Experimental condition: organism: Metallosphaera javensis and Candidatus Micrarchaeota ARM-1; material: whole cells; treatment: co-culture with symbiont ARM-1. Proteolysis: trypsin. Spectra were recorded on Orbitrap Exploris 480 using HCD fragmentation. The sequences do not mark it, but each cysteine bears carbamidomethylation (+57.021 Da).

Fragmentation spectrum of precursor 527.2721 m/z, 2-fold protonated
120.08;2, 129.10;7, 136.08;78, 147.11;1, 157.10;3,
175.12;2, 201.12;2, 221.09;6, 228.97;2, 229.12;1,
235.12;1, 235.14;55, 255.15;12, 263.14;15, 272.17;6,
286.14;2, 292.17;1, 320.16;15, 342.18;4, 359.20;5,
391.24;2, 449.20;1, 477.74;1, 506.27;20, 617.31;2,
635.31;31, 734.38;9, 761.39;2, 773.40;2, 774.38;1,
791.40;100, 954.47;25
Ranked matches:
1. VYGVEFSPR: very high
PTMs: none | Precursor error: +0.5 ppm | Matched intensity: 98% | Bonds covered: 8 of 8 | Measured neutral mass: 1052.530 Da
Annotated peaks: immonium F = 120.08; internal GV-CO = 129.10; immonium Y = 136.08; internal GV = 157.10; y1 = 175.12; internal VE-CO = 201.12; internal YG = 221.09; internal VE = 229.12; a2 = 235.14; y2-NH3 = 255.15; b2 = 263.14; y2 = 272.17; internal GVE = 286.14; a3 = 292.17; b3 = 320.16; y3-NH3 = 342.18; y3 = 359.20; internal YGVE = 449.20; y8²⁺ = 477.74; y4 = 506.27; y5-H2O = 617.31; y5 = 635.31; y6 = 734.38; y7-H2O = 773.40; y7-NH3 = 774.38; y7 = 791.40; y8 = 954.47